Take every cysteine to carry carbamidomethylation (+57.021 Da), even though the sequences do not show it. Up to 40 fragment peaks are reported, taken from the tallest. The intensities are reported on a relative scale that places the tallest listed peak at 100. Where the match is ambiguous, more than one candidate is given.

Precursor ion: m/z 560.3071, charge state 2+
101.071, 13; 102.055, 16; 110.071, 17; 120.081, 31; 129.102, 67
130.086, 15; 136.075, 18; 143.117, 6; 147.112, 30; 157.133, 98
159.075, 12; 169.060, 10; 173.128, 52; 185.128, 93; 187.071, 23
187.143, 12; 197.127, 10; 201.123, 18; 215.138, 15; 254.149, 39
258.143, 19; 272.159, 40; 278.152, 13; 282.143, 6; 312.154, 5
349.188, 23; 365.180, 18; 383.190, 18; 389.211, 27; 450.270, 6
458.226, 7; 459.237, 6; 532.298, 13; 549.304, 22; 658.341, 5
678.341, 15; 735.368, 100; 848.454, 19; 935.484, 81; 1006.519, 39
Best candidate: IASLGESLAMK
Conf.: 99%
Mods: none; Elemental formula: C48H86N12O16S; Precursor mass error: -0.8 ppm; Share of listed intensity explained: 79%; Organism: Homo sapiens; Neutral mass: 1118.600 Da
Labelled peaks: 147.112: y1 +K, 278.152: y2 +M, 349.188: y3 +A, 549.304: y5 +SL, 678.341: y6 +E, 735.368: y7 +G, 848.454: y8 +L, 935.484: y9 +S, 1006.519: y10 +A, 185.128: b2 +IA, 272.159: b3 +S, 658.341: b7, 129.102: y1-H2O, 130.086: y1-NH3, 459.237: y9-H2O(2+), 254.149: b3-H2O, 157.133: a2, 159.075: internal-AS, 169.060: internal-GE-H2O, 173.128: internal-SL-CO, 187.071: internal-GE, 201.123: internal-SL, 258.143: internal-SLG, 102.055: imm. E

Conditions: Sample source (organism): Homo sapiens. Method used for fragmentation: HCD.